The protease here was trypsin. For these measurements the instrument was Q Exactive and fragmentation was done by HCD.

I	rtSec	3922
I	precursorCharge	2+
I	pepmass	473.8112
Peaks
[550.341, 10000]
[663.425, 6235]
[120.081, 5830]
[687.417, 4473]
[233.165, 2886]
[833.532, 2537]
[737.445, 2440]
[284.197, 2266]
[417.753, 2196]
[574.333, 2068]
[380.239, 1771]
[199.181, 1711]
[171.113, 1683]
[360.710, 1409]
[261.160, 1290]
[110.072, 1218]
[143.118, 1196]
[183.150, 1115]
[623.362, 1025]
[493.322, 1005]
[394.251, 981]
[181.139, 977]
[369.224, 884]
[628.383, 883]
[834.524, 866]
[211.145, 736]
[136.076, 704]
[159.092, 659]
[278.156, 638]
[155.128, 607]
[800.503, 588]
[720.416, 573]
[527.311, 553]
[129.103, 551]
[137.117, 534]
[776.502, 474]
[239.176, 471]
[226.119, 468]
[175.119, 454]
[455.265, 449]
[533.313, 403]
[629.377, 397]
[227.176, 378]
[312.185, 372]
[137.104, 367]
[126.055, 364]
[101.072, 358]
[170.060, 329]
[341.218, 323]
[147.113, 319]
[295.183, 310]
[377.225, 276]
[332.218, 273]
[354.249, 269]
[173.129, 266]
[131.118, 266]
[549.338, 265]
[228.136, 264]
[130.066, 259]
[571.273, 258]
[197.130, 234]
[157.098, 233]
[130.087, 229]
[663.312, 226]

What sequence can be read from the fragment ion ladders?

Precursor (2+) at m/z 473.8112: neutral mass 945.608 Da.

The y-ion series, read from the C-terminus, with a start of 19.018 (water plus a proton):
y1 181.139: +162.121 = R(+6.02)
y2 295.183: +114.044 = N
y3 394.251: +99.068 = V
y4 493.322: +99.071 = V
y5 550.341: +57.019 = G
y6 663.425: +113.084 = L/I
y7 776.502: +113.077 = L/I
y8 833.532: +57.030 = G
Difference between MH+ and the last y ion: 113.08 = L/I

With a proton (1.007) as the starting point, the b ladder from the N-terminus reads:
b2 171.113: +170.106 = a gap that may be A + V, or G + L/I (this step gives no order)
b3 284.197: +113.084 = L/I

LGIIGVVNR[Label:13C(6)] is the matched peptide, and its calculated mass is 945.607 Da. The masses do not tell L from I, so that choice is not read from the ladders.

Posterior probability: 0.99
Marked peaks:
129.10 → int(GV-CO)
143.12 → a2
157.10 → int(GV)
171.11 → b2
181.14 → y1
199.18 → int(II-CO)
227.18 → int(II)
278.16 → y2-NH3
284.20 → b3
295.18 → y2
332.22 → y6^2+
341.22 → int(GIIG)
377.23 → y3-NH3
394.25 → y3
493.32 → y4
533.31 → y5-NH3
550.34 → y5
663.43 → y6
776.50 → y7
833.53 → y8